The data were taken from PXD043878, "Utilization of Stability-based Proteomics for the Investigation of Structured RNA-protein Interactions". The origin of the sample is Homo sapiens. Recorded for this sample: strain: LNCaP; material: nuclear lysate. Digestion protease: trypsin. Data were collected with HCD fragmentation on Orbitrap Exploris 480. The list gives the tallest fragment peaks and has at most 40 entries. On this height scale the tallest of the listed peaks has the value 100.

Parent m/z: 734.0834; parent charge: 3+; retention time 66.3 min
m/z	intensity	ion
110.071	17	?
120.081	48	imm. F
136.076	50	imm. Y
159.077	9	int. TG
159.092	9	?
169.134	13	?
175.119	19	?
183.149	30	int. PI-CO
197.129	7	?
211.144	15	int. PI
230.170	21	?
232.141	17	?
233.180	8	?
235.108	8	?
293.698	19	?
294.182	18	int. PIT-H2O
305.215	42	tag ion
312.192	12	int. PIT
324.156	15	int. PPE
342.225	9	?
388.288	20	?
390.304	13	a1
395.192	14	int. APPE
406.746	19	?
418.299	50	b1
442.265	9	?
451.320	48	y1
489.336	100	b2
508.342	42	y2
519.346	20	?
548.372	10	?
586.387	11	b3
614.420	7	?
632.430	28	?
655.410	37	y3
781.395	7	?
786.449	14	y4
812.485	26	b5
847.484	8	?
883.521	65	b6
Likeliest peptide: (tmtpro)-IAPPEAPITGYMFGK(tmtpro), confident
Mods: a TMTpro tag on the N-terminus and a TMTpro tag on K15 | Monoisotopic mass: 2199.2259 Da | Mass error: +1.1 ppm | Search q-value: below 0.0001 | Taxon: Homo sapiens